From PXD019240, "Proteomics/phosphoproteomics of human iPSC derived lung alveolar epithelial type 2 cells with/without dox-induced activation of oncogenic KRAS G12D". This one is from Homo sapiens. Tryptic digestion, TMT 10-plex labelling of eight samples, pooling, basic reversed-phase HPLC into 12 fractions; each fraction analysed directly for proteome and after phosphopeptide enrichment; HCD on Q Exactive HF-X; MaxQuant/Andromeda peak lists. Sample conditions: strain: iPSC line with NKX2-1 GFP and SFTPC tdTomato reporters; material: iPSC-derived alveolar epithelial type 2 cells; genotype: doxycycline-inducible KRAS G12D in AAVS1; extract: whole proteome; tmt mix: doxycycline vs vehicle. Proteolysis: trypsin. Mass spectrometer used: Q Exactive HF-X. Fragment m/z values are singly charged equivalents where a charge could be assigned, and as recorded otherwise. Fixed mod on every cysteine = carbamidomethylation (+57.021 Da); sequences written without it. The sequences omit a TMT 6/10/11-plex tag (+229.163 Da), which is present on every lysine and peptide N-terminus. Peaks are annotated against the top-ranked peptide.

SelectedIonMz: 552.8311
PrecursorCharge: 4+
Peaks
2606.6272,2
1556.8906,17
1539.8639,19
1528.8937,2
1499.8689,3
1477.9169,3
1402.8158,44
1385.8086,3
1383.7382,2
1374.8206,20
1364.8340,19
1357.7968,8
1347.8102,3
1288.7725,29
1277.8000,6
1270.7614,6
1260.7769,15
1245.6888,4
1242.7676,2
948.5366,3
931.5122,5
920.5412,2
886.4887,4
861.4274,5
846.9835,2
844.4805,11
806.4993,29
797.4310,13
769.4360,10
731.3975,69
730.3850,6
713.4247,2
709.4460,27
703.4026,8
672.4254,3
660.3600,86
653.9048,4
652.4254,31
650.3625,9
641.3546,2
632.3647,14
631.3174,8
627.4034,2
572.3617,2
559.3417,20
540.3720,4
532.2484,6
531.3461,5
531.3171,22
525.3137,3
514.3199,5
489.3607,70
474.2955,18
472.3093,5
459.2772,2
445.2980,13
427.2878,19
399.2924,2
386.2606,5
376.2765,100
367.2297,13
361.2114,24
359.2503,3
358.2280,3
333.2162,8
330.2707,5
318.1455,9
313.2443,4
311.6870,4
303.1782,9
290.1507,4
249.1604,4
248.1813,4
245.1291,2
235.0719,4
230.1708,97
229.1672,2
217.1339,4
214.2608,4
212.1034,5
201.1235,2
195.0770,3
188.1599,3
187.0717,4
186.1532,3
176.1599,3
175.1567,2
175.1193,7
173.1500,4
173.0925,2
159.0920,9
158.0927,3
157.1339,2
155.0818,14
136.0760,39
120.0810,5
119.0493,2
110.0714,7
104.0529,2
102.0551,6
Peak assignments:
102.0551 → immonium E
104.0529 → immonium M
136.0760 → immonium Y
155.0818 → internal-PG
187.0717 → internal-GE
201.1235 → internal-LS
212.1034 → internal-NP
230.1708 → intact tag
318.1455 → internal-PGY
333.2162 → a1
359.2503 → y1-NH3
361.2114 → b1
376.2765 → y1
427.2878 → internal-SK-H2O
445.2980 → internal-SK
472.3093 → internal-KN
474.2955 → b2
489.3607 → y2
531.3171 → b3
559.3417 → internal-SKN
632.3647 → a4
652.4254 → y3
660.3600 → b4
672.4254 → internal-LSKN
703.4026 → a5
709.4460 → y4
731.3975 → b5
806.4993 → y5
844.4805 → b6
920.5412 → y6
931.5122 → b7
1260.7769 → y7-NH3
1270.7614 → b8-H2O
1277.8000 → y7
1288.7725 → b8
1347.8102 → y8-NH3
1364.8340 → y8
1374.8206 → a9
1402.8158 → b9
1477.9169 → y9
1499.8689 → b10
1528.8937 → a11
1539.8639 → b11-NH3
1556.8906 → b11
Best hit: MLGEALSKNPGYIK, secure
Precursor error: -0.2 ppm
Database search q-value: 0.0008
Source protein: Prohibitin-2 (PHB2, Q99623)
Neutral mass: 2207.295 Da
Order not shown by the fragments: none